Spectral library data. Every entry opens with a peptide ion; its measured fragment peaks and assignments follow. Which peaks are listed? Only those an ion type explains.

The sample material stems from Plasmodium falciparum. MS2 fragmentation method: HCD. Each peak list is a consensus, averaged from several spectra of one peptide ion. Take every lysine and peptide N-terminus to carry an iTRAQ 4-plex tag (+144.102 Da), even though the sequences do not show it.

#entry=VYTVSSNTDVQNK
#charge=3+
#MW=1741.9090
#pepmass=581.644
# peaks
763.4106|9 "b6-H2O"
747.4133|13 "y5"
694.3906|15 "b5"
676.3787|19 "b5-H2O"
632.3848|21 "y4"
607.3577|23 "b4"
589.3463|30 "b4-H2O"
579.3617|10 "a4"
533.3163|27 "y3"
516.2889|53 "y3-NH3"
515.3062|14 "y3-H2O"
508.2888|38 "b3"
490.2788|56 "b3-H2O"
446.2375|9 "y11+++"
407.2402|14 "b2"
405.2576|59 "y2"
388.2321|16 "y2-NH3"
291.2146|100 "y1"
244.1772|20 "b1"
216.1823|8 "a1"
216.0977|11 "internal-NT"
202.0824|11 "internal-SN"
201.1235|11 "internal-TV"
198.0875|11 "internal-NT-H2O"
187.1077|11 "internal-VS"
173.1285|20 "internal-TV-CO"
145.1087|34 "tag ion"
136.0757|16 "imm Y"
$$$$
Est. probability: 99%

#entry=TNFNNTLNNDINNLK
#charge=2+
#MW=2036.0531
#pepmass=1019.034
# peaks
1201.6682|9 "y9"
1088.5831|15 "y8"
1071.5530|8 "y8-NH3"
1011.0230|9 "precursor-NH3++ isotope"
1010.5342|16 "precursor-NH3++"
974.5444|10 "y7"
949.4881|9 "b7"
860.4977|8 "y6"
836.4099|17 "b6"
818.3966|14 "b6-H2O"
745.4735|21 "y5"
735.3565|22 "b5"
632.3875|31 "y4"
621.3126|26 "b4"
518.3451|26 "y3"
507.2711|18 "b3"
479.2752|28 "a3"
404.3013|35 "y2"
360.2020|17 "b2"
344.1221|9 "internal-NND"
291.2163|100 "y1"
246.1581|12 "b1"
218.1622|11 "a1"
145.1087|27 "tag ion"
$$$$
Est. probability: 99%